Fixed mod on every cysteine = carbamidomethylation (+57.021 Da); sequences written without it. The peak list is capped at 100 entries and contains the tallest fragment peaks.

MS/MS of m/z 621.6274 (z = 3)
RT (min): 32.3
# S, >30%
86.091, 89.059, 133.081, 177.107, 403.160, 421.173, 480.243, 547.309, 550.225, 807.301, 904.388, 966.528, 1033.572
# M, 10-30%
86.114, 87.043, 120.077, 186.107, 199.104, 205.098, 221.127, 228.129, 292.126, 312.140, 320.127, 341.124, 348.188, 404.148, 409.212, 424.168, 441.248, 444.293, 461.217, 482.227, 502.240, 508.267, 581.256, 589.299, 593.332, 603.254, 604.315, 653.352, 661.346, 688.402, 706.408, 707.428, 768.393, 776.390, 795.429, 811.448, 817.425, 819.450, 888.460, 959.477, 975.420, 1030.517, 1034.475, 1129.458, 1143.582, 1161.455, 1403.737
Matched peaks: [(461.217, "y4"), (807.301, "y6"), (904.388, "y7"), (975.420, "y8"), (1161.455, "y9"), (581.256, "y9^2"), (228.129, "b3"), (888.460, "b8"), (959.477, "b9")]
Suggested sequence: GVALVDFWAPWCGPCK, probability 90%
Modified residues: only the fixed ones
Calculated mass: 1861.8644 Da
Backbone bonds with an ion: 6 of 15
Order not fixed by the main ion series: G1-A3, L4-F7, W11-C12, G13-K16

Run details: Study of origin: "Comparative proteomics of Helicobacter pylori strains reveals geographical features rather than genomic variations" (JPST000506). Experimental condition: organism: Helicobacter pylori. Proteins were proteolysed with trypsin.